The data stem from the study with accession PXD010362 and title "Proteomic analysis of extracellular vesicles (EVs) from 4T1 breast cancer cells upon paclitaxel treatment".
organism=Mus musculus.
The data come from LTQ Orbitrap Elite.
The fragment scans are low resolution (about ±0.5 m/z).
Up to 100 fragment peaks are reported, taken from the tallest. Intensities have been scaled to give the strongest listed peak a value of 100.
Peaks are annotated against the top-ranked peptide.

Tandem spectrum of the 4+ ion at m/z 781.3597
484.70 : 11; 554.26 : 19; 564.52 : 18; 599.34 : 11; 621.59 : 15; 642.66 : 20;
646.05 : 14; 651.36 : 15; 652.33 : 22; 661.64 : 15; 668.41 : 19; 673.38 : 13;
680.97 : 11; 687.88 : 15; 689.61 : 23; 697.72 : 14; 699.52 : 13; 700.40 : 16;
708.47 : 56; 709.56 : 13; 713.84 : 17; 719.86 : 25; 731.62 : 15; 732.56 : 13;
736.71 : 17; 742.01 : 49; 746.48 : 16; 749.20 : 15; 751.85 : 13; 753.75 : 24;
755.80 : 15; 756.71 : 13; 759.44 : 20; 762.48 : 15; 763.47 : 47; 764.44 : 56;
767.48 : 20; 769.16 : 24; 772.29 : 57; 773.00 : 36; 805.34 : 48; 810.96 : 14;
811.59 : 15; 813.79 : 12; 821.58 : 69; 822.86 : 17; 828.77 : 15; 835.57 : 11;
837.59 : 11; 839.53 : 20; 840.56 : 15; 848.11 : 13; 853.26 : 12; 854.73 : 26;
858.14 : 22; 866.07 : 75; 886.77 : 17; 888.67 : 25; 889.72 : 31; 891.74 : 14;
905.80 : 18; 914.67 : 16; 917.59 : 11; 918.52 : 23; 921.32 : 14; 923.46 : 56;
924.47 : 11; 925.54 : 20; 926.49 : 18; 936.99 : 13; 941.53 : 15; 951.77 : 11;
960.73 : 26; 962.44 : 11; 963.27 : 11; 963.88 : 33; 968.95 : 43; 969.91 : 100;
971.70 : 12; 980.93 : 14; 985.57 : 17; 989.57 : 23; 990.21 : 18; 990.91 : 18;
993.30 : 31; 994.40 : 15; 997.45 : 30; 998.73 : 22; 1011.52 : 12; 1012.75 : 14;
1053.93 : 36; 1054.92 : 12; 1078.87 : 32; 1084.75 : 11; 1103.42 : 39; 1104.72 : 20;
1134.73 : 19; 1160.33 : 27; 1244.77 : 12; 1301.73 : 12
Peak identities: 668.41 = y6+, 805.34 = y7+, 918.52 = y8+, 1078.87 = y19++, 554.26 = b5+, 839.53 = b7+, 888.67 = b15++, 1053.93 = b18++, 1103.42 = b19++, 989.57 = b17++ or y26+++
Suggested sequence: RDGPQWVQYGGHC[Carbamidomethyl]YASDQVLHSFSEAK
ID confidence: 99%
PTMs: carbamidomethylation on C13 | Molecular formula: C137H196N40O43S | Error: -0.1 ppm | Bond coverage: 8 of 26